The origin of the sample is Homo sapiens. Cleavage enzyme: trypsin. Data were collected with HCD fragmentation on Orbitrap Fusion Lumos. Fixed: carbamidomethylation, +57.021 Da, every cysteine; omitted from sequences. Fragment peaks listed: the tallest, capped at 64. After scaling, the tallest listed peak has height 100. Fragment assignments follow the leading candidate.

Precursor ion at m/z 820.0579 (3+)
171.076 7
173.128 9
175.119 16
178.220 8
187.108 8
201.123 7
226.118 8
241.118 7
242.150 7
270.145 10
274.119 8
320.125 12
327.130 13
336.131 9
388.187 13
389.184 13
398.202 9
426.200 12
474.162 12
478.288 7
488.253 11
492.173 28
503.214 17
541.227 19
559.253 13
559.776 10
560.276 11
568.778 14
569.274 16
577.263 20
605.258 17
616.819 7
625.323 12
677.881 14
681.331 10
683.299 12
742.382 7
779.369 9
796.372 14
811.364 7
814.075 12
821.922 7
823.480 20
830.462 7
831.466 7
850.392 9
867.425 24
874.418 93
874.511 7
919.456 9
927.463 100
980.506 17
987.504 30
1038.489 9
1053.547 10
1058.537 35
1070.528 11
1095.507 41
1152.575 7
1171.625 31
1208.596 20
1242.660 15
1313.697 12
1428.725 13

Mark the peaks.
y1+: 175.12
b3+: 320.13
int. PDN: 327.13
y7++: 389.18
int. PDNV: 426.20
b5-H2O+: 474.16
b5+: 492.17
int. PDNVD: 541.23
y5+: 569.27
a6+: 577.26
b6+: 605.26
y8+: 874.42
y18++: 927.46
y9+: 987.50
y10+: 1058.54
y11+: 1171.63
y12+: 1242.66
y13+: 1313.70
y14+: 1428.73

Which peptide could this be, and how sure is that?
DGFDGIPDNVDAALALPAHSYSGR, 99%

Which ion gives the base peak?
That peak, m/z 927.463, is y18++: the last 18 residues (PDNVDAALALPAHSYSGR), charge 2+.

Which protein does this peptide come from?
Vitronectin (VTN, P04004), residues 245 to 268.

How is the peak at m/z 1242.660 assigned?
m/z 1242.660 is due to y12+, that is, the last 12 residues (ALALPAHSYSGR), charge 1+.

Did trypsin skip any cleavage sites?
Count: 0.